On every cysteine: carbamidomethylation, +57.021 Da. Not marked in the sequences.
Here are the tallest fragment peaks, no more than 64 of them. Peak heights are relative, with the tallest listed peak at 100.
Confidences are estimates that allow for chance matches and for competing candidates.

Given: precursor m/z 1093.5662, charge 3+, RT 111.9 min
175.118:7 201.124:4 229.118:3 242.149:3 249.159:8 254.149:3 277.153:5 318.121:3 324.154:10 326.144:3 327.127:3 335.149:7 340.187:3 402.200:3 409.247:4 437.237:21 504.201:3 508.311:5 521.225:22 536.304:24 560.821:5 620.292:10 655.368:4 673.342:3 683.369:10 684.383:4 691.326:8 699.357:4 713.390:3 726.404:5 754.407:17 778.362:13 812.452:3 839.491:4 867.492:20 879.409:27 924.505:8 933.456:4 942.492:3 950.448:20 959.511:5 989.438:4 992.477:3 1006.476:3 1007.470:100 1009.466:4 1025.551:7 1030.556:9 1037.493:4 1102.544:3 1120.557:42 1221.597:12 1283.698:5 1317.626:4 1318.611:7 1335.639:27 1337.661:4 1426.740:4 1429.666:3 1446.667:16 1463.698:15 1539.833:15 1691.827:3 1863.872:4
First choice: IYPPELVFALGTLSSNIQNTIGATSAVWCR (high)
PTMs: only the fixed ones; Theoretical neutral mass: 3277.6805 Da; Mass error: -1.1 ppm; Explained intensity: 74%; Bonds covered: 18 of 29; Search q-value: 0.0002; Protein: Cytosol aminopeptidase (g.23098, A0A1B6G7K8); Residues: 367-396; Observed mass: 3277.677 Da; Stretches of unproven order: I1-Y2, P3-L6, L10-I17
Identified fragments: y(1) = 175.118, y(2) = 335.149, y(3) = 521.225, y(4) = 620.292, y(5) = 691.326, y(6) = 778.362, y(7) = 879.409, y(8) = 950.448, y(9) = 1007.470, y(10) = 1120.557, y(11) = 1221.597, y(12) = 1335.639, y(13) = 1463.698, b(2) = 277.153, b(6) = 713.390, b(7) = 812.452, b(8) = 959.511, b(9) = 1030.556, y(2)-NH3 = 318.121, y(3)-NH3 = 504.201, y(10)-H2O = 1102.544, y(12)-H2O = 1317.626, y(12)-NH3 = 1318.611, y(13)-NH3 = 1446.667, b(12)-H2O = 1283.698, a(2) = 249.159, int(LS) = 201.124, int(IQ) = 242.149, int(PPE) = 324.154, int(PEL) = 340.187, int(PPEL) = 437.237, int(PPELV) = 536.304, int(PPELVF) = 683.369

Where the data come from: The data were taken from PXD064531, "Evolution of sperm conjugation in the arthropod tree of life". The peptides result from digestion with trypsin. Instrument for these spectra: Orbitrap Fusion Lumos.